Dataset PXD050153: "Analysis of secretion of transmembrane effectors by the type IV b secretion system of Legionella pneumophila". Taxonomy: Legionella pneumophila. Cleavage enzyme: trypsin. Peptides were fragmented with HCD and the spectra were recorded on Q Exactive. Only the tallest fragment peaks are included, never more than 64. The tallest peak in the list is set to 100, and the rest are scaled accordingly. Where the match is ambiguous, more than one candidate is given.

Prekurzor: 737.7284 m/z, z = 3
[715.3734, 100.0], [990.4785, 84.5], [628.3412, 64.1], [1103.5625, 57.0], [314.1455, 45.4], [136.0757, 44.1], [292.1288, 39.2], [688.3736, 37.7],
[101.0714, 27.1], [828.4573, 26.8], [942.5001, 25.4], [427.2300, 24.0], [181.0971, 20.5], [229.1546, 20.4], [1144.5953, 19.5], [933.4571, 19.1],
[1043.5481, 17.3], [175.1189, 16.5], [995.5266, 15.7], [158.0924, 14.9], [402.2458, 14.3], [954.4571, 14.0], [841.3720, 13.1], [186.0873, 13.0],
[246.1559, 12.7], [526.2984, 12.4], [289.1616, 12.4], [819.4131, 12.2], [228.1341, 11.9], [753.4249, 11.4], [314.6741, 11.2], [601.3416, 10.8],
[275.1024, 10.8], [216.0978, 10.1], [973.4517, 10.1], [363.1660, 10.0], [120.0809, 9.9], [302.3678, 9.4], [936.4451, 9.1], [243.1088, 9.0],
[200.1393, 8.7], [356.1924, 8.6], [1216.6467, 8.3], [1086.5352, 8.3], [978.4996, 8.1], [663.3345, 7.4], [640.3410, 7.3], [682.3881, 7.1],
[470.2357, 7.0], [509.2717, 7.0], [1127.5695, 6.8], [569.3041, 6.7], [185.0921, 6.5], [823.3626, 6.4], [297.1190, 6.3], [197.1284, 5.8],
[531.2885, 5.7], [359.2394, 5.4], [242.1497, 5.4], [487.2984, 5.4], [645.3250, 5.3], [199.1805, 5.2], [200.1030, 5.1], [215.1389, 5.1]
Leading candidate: NAQIVNLNQIIGNMSNQIAR
P(correct): 99%
Mods: none
Matched intensity: 49%
Cleavages seen: 17 of 19
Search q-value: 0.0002
Order not shown by the fragments: N1-A2, N8-Q9
Fragment ions: y9 = 990.48 | y10 = 1103.56 | b3 = 314.15 | y6 = 688.37 | immonium Q = 101.07 | b4 = 427.23 | y8 = 933.46 | y1 = 175.12 | b9 = 995.53 | a2 = 158.09 | b2 = 186.09 | y2 = 246.16 | b5 = 526.30 | y7 = 819.41 | internal-NL = 228.13 | b7 = 753.42 | y5 = 601.34 | y9-NH3 = 973.45 | internal-NQ = 243.11 | internal-NL-CO = 200.14 | internal-LNQ = 356.19 | y11 = 1216.65 | y10-NH3 = 1086.54 | b9-NH3 = 978.50 | b6 = 640.34 | internal-NLNQ = 470.24 | b5-NH3 = 509.27 | b3-NH3 = 297.12 | y3 = 359.24 | internal-QI = 242.15 | y4 = 487.30 | internal-AQ = 200.10